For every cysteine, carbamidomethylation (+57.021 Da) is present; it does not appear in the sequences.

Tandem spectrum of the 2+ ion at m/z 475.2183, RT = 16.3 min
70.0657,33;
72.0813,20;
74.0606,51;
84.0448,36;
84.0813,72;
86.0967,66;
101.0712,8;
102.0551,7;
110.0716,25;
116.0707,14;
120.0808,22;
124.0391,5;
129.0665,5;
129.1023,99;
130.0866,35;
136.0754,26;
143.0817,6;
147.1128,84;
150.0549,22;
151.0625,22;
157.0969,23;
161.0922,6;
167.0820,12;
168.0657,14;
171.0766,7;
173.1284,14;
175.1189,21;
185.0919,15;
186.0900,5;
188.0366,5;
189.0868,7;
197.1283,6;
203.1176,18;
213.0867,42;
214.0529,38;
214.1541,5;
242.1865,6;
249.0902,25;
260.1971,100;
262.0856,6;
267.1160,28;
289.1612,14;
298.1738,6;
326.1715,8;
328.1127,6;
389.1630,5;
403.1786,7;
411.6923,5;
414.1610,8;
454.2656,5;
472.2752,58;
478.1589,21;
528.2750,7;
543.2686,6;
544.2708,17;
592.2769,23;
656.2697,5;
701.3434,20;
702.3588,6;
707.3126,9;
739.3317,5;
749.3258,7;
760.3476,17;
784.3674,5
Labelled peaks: y2 = 260.1971, y1-H2O = 129.1023, y1 = 147.1128, immonium K-NH3 = 84.0813, immonium L/I = 86.0967, y4 = 472.2752, a1 = 74.0606, y1-NH3 = 130.0866, immonium P = 70.0657, b2 = 249.0902, b4 = 478.1589, y6 = 701.3434, b2-CH4SO = 185.0919, int PDI = 326.1715, b4-CH4SO = 414.1610, int DPD = 328.1127, y2-H2O = 242.1865, y4-H2O = 454.2656
Suggested sequence: TM[Oxidation]NDPDIK [very high]
Elemental formula: C38H64N10O16S | Error: -0.2 ppm | Bonds covered: 4 of 7 | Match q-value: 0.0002 | Protein: Beta-lactamase-related domain-containing protein (MEDL_13152, A0A8S3QUN7) | Location: 272-279 | Taxon: Mytilus edulis | Observed mass: 948.422 Da | Order not shown by the fragments: T1-M2, N3-D4, P5-D6

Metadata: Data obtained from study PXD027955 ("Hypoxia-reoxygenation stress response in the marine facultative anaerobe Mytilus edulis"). Taxon: Mytilus edulis. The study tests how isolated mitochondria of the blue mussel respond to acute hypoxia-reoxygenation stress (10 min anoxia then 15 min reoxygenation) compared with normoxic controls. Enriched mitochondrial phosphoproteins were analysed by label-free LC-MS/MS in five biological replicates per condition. Conditions of this sample: material: digestive gland mitochondria; extract: phosphoprotein enrichment; treatment: normoxic control. Digestion of the proteins employed trypsin. MS instrument: Q Exactive.